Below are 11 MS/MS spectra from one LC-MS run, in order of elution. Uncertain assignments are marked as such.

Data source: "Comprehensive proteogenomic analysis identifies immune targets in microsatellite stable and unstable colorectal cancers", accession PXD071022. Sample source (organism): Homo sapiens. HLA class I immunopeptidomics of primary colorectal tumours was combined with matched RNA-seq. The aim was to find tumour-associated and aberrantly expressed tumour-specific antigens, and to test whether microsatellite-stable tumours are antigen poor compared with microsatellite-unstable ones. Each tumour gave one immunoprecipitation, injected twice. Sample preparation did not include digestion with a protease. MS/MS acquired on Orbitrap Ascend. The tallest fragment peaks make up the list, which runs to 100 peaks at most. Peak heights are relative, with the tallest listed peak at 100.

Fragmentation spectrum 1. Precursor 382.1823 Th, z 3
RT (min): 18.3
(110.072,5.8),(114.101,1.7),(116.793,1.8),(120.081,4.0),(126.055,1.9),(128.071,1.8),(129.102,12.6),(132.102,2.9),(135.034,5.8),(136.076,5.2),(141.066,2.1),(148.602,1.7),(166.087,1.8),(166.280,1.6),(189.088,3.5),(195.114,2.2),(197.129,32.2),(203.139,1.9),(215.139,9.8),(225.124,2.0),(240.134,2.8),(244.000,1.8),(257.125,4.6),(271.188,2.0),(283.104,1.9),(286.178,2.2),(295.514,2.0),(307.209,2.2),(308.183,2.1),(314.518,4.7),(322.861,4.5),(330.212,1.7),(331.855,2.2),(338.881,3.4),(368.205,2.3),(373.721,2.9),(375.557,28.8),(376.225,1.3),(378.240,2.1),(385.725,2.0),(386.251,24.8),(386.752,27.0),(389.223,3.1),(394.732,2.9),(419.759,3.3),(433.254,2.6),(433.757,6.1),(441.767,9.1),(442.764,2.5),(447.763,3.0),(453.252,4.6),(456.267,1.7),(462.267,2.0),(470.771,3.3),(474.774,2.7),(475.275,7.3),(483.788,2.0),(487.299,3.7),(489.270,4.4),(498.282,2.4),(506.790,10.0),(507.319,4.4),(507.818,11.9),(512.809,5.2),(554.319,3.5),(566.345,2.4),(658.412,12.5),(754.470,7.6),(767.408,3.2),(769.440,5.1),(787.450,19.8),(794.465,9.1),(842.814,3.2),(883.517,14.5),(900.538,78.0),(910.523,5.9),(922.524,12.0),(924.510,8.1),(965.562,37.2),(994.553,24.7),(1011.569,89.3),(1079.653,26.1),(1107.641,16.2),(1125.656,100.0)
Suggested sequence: no confident match
Precursor neutral mass: 1143.525 Da

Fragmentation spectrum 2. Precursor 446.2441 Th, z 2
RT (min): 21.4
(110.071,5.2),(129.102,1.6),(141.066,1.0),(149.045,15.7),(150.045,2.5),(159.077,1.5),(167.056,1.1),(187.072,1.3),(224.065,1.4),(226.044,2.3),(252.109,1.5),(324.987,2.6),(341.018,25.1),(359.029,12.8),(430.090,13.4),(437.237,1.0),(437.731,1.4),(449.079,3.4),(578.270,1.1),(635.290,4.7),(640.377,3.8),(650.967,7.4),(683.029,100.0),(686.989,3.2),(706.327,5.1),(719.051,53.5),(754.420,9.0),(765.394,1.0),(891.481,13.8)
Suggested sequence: HNGTRPPL (prob. 0.30); else something else (prob. 0.70)
Precursor neutral mass: 890.474 Da
Fragment annotation:
- 640.377: y6
- 754.420: y7
- 252.109: b2
- 437.237: precursor-H2O(2+)
- 437.731: precursor-NH3(2+)
- 891.481: precursor
- 110.071: H immonium

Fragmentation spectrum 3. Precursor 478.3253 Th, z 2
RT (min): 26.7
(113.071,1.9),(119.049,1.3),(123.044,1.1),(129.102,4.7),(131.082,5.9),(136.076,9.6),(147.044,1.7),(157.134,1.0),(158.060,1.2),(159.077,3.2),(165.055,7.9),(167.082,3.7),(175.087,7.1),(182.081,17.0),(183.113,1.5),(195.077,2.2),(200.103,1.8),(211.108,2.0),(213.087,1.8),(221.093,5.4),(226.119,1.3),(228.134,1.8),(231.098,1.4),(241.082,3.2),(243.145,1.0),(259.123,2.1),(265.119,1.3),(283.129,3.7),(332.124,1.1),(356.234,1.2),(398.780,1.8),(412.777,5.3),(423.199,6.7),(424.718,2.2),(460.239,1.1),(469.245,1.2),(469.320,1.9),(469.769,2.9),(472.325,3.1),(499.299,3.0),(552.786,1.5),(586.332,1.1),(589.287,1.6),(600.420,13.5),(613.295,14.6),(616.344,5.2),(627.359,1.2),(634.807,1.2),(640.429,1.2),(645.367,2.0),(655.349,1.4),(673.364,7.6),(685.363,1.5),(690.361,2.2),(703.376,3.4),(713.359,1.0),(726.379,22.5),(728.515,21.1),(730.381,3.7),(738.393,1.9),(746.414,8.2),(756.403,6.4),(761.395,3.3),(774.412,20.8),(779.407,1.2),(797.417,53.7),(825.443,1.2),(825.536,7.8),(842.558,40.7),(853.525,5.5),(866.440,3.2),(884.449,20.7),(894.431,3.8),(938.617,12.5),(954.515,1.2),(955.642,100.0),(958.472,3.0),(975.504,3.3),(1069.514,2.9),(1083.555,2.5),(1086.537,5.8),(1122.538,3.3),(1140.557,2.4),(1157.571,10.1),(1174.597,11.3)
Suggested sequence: INKKRIAL (prob. 0.98)
Modifications: none; Precursor error: +2.3 ppm; Organism: Homo sapiens; Precursor neutral mass: 954.636 Da; Residues the ladder does not order: I6-A7
Fragment annotation:
- 472.325: y4
- 600.420: y5
- 728.515: y6
- 842.558: y7
- 228.134: b2
- 640.429: b5
- 412.777: b7(2+)
- 825.536: y7-NH3
- 211.108: b2-NH3
- 469.320: precursor-H2O(2+)
- 955.642: precursor

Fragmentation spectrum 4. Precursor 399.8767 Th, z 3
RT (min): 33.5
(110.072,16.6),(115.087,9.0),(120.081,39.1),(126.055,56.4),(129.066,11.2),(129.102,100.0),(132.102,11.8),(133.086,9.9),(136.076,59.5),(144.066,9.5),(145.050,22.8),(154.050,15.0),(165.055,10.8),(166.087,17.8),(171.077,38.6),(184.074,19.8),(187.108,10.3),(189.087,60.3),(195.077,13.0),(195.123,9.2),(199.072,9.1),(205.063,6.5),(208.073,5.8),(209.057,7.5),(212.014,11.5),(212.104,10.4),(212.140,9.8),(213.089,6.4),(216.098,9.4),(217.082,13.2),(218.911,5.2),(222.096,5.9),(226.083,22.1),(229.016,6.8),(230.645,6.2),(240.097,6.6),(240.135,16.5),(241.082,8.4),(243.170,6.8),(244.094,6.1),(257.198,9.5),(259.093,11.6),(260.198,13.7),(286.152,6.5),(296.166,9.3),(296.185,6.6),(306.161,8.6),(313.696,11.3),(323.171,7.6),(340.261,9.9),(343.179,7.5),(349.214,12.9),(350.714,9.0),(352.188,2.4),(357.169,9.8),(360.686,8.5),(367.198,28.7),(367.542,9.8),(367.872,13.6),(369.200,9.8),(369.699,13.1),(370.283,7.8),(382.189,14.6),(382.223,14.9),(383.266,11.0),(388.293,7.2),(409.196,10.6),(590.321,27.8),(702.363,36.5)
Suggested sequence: not identified
Precursor neutral mass: 1196.608 Da

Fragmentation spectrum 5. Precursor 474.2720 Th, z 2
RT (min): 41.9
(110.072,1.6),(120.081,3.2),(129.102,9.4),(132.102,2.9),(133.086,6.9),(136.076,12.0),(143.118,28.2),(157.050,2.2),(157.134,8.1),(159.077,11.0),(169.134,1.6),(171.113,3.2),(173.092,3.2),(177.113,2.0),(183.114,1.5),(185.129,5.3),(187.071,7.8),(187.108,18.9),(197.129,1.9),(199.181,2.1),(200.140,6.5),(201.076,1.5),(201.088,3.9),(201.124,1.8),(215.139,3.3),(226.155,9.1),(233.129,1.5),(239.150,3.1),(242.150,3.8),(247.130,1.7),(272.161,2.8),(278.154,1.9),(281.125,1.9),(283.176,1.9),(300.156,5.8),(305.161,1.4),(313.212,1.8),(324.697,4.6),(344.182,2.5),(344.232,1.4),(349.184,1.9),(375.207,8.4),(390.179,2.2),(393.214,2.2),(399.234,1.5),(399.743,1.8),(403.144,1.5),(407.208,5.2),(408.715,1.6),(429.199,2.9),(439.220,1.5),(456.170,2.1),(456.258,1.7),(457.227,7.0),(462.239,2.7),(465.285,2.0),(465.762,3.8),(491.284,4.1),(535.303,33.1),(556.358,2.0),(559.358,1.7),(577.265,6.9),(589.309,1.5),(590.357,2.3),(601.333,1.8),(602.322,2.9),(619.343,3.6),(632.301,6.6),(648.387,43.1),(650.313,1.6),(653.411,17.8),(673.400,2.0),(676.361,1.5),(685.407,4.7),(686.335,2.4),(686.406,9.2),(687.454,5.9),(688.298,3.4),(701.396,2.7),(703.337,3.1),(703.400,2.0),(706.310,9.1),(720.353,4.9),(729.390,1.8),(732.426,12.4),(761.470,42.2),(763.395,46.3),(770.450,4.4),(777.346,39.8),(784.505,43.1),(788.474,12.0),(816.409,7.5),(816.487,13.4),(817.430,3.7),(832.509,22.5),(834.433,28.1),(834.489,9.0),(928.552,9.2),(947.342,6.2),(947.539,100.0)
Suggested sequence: DALLKRTM (prob. 0.95)
Modifications: none; Precursor error: +2.6 ppm; Organism: Homo sapiens; Precursor neutral mass: 946.529 Da; Residues the ladder does not order: R6-T7
Fragment annotation:
- 407.208: y3
- 535.303: y4
- 648.387: y5
- 324.697: y5(2+)
- 761.470: y6
- 832.509: y7
- 187.071: b2
- 300.156: b3
- 399.743: b7(2+)
- 390.179: y3-NH3
- 159.077: a2
- 272.161: a3
- 465.762: precursor-NH3(2+)
- 947.539: precursor

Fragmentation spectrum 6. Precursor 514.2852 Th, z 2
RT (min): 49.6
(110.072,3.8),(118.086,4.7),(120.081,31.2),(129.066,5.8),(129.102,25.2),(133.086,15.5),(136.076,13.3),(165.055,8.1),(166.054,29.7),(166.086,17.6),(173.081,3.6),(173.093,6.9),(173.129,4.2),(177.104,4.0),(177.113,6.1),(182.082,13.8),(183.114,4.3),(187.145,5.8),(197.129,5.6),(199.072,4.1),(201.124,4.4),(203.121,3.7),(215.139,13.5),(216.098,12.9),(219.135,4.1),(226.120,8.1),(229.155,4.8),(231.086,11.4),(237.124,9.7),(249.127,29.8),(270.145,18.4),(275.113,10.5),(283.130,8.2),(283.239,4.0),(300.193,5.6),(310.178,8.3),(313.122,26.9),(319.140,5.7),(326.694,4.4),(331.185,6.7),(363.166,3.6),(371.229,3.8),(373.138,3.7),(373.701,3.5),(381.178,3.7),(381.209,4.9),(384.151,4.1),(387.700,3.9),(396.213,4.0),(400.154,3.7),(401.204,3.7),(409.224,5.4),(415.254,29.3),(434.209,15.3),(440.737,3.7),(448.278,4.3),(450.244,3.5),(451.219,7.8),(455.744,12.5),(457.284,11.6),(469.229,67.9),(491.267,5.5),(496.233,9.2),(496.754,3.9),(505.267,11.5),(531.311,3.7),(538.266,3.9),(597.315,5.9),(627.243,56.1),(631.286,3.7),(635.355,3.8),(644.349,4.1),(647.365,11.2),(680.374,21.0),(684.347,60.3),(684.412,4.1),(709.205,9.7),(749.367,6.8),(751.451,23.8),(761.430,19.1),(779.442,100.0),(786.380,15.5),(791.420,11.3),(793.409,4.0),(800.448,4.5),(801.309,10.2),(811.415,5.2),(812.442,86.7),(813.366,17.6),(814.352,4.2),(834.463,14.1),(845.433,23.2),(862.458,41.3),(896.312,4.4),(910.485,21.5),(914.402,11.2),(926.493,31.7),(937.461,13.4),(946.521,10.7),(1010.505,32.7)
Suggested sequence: KLHDSVVMV (prob. 0.85); else something else (prob. 0.15)
Modifications: none; Precursor error: +2.6 ppm; Organism: Homo sapiens; Precursor neutral mass: 1026.556 Da; Residues the ladder does not order: K1-L2, H3-V6
Fragment annotation:
- 118.086: y1
- 249.127: y2
- 786.380: y7
- 680.374: b6
- 779.442: b7
- 910.485: b8
- 455.744: b8(2+)
- 761.430: b7-H2O
- 751.451: a7
- 110.072: H immonium
Likely also present: TNKSRGFAF, charge 2, m/z 514.27; its peaks: y1 166.086, b2 216.098, y2 237.124, y5 597.315, b6 644.349, y6 684.347, b7 791.420, y7 812.442, b8 862.458

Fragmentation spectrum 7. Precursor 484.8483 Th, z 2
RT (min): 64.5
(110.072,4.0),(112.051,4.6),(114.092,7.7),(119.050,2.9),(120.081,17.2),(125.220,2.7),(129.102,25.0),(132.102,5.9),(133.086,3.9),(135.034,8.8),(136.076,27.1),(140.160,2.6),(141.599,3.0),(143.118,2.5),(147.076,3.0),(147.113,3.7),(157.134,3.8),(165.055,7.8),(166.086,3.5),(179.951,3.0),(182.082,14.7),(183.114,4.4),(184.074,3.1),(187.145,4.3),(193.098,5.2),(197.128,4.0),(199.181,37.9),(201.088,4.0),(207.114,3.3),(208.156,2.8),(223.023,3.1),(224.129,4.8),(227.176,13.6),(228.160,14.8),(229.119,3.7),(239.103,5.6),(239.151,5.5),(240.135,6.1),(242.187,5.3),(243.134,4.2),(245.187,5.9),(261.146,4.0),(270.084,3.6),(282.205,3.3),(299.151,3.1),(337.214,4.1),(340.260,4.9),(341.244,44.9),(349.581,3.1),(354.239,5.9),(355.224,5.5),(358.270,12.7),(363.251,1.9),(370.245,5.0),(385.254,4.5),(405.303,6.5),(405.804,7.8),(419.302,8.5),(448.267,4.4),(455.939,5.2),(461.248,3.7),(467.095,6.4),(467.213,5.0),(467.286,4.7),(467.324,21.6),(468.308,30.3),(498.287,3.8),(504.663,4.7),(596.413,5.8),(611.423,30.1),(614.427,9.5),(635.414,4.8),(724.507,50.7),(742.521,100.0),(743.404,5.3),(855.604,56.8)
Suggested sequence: ILKQKLLL (prob. 0.85); else IIKQKLIL (prob. 0.05)
The sequence fits with Ile and with Leu.
Modifications: none; Precursor error: +2.7 ppm; Precursor neutral mass: 967.682 Da; Residues the ladder does not order: Q4-K5
Fragment annotation for the leading candidate:
- 132.102: y1
- 245.187: y2
- 358.270: y3
- 614.427: y5
- 742.521: y6
- 855.604: y7
- 227.176: b2
- 611.423: b5
- 724.507: b6
- 419.302: b7(2+)
- 114.092: y1-H2O
- 340.260: y3-H2O
- 363.251: y6-NH3(2+)
- 199.181: a2
- 242.187: internal-LK
- 370.245: internal-LKQ
- 385.254: internal-KQK

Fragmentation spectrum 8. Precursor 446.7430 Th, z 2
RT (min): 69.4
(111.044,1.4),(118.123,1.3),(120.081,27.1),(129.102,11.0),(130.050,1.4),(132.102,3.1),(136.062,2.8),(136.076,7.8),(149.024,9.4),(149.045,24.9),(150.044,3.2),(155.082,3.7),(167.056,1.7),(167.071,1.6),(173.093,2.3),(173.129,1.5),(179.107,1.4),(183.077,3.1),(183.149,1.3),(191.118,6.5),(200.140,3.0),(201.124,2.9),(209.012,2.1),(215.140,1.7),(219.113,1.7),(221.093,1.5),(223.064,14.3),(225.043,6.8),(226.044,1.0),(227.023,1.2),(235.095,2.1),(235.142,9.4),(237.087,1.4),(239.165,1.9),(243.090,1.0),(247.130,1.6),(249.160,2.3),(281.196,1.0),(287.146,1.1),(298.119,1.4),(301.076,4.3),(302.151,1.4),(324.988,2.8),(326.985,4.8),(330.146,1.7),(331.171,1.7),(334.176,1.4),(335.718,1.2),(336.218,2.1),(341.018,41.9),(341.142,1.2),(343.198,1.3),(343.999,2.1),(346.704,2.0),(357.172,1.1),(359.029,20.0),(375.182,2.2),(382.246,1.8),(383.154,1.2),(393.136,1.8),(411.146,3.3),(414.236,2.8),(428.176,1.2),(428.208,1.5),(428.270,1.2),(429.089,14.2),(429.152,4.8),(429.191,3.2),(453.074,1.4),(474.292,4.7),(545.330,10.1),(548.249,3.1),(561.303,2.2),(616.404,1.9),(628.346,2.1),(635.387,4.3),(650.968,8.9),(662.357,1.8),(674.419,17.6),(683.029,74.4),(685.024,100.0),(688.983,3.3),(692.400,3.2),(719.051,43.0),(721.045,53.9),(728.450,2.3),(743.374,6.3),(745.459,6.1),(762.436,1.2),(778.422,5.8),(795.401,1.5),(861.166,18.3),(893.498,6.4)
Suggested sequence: EAFAKVDL (prob. 0.85); else something else (prob. 0.15)
Modifications: none; Precursor error: +1.4 ppm; Organism: Homo sapiens; Precursor neutral mass: 891.471 Da; Residues the ladder does not order: E1-A2, K5-V6
Fragment annotation:
- 132.102: y1
- 247.130: y2
- 474.292: y4
- 545.330: y5
- 692.400: y6
- 346.704: y6(2+)
- 183.077: b2-H2O
- 330.146: b3-H2O
- 628.346: b6-H2O
- 743.374: b7-H2O
- 173.093: a2
- 120.081: F immonium

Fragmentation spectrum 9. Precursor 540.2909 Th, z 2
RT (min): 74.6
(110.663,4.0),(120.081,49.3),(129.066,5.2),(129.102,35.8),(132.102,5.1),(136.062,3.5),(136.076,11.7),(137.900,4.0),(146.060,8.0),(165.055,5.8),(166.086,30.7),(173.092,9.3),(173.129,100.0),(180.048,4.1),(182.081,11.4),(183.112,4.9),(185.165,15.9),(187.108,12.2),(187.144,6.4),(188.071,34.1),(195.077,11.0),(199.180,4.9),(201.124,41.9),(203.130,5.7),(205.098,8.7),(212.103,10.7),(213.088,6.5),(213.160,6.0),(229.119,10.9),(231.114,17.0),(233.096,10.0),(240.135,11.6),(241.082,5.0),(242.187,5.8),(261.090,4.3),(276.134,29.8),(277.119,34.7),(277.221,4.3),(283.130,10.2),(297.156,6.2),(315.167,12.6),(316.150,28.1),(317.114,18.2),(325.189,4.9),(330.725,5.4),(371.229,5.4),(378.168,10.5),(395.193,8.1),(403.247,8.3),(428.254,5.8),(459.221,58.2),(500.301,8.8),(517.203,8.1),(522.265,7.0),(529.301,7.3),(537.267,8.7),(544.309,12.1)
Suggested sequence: none found
Precursor neutral mass: 1078.567 Da

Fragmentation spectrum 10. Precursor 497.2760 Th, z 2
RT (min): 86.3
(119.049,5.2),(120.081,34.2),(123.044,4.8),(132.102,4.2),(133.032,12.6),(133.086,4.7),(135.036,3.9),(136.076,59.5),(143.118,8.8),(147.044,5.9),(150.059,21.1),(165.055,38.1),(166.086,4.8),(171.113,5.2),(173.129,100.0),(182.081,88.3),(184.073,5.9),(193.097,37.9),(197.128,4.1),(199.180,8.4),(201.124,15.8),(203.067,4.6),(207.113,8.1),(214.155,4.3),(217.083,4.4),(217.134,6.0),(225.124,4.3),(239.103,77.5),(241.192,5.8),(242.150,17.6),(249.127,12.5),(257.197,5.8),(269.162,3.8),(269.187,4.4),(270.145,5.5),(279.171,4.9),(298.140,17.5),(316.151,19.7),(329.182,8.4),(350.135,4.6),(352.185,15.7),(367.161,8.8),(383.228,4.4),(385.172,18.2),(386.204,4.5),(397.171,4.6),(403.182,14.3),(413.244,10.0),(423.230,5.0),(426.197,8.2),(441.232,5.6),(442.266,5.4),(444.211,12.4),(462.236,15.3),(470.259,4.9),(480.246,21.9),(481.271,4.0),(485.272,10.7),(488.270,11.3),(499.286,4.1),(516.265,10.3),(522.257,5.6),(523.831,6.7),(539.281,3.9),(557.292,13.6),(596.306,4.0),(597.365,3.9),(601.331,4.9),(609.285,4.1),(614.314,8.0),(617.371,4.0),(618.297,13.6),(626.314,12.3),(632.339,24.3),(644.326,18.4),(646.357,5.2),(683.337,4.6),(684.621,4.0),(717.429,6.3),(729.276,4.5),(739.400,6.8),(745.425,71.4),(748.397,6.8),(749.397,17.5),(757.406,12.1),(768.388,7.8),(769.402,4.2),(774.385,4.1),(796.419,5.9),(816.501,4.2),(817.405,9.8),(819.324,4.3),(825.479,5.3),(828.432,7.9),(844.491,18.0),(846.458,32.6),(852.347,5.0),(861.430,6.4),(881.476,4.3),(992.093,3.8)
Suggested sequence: SLQGFVIVM (prob. 0.90)
Modifications: none; Precursor error: +1.0 ppm; Organism: Homo sapiens; Precursor neutral mass: 992.537 Da; Residues the ladder does not order: S1-L2, F5-V6
Fragment annotation:
- 150.059: y1
- 249.127: y2
- 201.124: b2
- 329.182: b3
- 386.204: b4
- 632.339: b6
- 745.425: b7
- 844.491: b8
- 173.129: a2
- 717.429: a7
- 816.501: a8
- 488.270: precursor-H2O(2+)
- 120.081: F immonium
Likely also present: SIDSLQLGY, charge 2, m/z 498.26; its peaks: y1 182.081, y2 239.103, b3 316.151, y3 352.185, b4 403.182, y4 480.246, b5 516.265, b6 644.326, b7 757.406

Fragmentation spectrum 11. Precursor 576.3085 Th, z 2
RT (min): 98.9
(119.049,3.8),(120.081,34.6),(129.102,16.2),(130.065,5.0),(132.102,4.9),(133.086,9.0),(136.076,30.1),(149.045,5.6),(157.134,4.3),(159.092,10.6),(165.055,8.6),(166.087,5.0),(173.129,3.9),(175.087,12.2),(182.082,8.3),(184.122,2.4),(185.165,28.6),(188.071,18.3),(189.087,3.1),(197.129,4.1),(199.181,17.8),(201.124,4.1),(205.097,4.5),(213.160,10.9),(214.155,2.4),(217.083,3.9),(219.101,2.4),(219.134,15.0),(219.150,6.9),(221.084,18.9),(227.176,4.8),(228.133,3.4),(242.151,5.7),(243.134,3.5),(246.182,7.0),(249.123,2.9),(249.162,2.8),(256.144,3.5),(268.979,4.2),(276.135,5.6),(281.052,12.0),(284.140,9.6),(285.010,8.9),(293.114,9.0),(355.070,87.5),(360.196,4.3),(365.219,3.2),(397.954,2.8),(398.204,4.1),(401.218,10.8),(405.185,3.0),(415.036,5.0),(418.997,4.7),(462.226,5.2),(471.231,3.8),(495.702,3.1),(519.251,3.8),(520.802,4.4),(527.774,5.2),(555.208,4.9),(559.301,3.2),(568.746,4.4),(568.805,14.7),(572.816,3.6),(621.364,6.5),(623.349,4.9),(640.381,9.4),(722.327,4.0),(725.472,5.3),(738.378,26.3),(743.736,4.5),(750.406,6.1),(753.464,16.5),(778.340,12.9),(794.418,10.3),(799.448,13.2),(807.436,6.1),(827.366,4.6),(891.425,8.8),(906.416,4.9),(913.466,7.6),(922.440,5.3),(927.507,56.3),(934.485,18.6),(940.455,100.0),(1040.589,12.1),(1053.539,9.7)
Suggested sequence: no reliable match
Precursor neutral mass: 1150.602 Da